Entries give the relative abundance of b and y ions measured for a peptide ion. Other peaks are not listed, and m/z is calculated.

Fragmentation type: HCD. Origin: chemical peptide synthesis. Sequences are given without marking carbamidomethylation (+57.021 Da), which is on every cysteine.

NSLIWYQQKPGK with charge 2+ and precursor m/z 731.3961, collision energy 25
147.113|3 y1
202.082|18 b2
204.134|3 y2
301.187|57 y3
315.166|100 b3
424.735|1 y7²⁺
428.250|42 b4
429.282|13 y4
517.775|9 y8²⁺
557.341|10 y5
574.317|18 y9²⁺
614.330|15 b5
629.833|1 b10²⁺
630.859|21 y10²⁺
674.375|10 y11²⁺
685.399|19 y6
777.393|7 b6
848.462|49 y7
905.452|4 b7
1033.510|5 b8
1034.542|98 y8
1147.626|32 y9
1161.605|7 b9
1258.658|1 b10
1260.710|4 y10
1315.679|1 b11

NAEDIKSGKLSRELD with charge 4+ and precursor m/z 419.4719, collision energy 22
134.045|34 y1
186.087|8 b2
366.698|5 y6²⁺
378.216|7 y10³⁺
415.910|100 y11³⁺
430.157|5 b4
454.253|43 y12³⁺
497.267|50 y13³⁺
502.772|29 y9²⁺
520.946|57 y14³⁺
566.820|6 y10²⁺
619.305|4 y5
680.875|6 y12²⁺
732.389|4 y6

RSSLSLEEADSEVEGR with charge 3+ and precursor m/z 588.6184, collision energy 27
175.119|5 y1
230.629|1 y4²⁺
232.140|39 y2
244.140|2 b2
266.148|2 b5²⁺
295.151|1 y5²⁺
322.690|6 b6²⁺
331.172|3 b3
338.667|6 y6²⁺
361.183|51 y3
387.211|26 b7²⁺
396.180|3 y7²⁺
431.699|3 y8²⁺
444.257|20 b4
451.733|34 b8²⁺
460.251|82 y4
487.251|14 b9²⁺
531.289|55 b5
544.765|6 b10²⁺
560.741|1 y10²⁺
589.294|56 y5
617.283|1 y11²⁺
644.373|100 b6
652.802|2 b12²⁺
676.326|72 y6
702.336|2 b13²⁺
773.415|87 b7
791.353|93 y7
862.390|45 y8
902.458|51 b8
973.495|15 b9
991.433|25 y9
1088.522|11 b10
1120.475|6 y10
1175.554|3 b11
1304.596|5 b12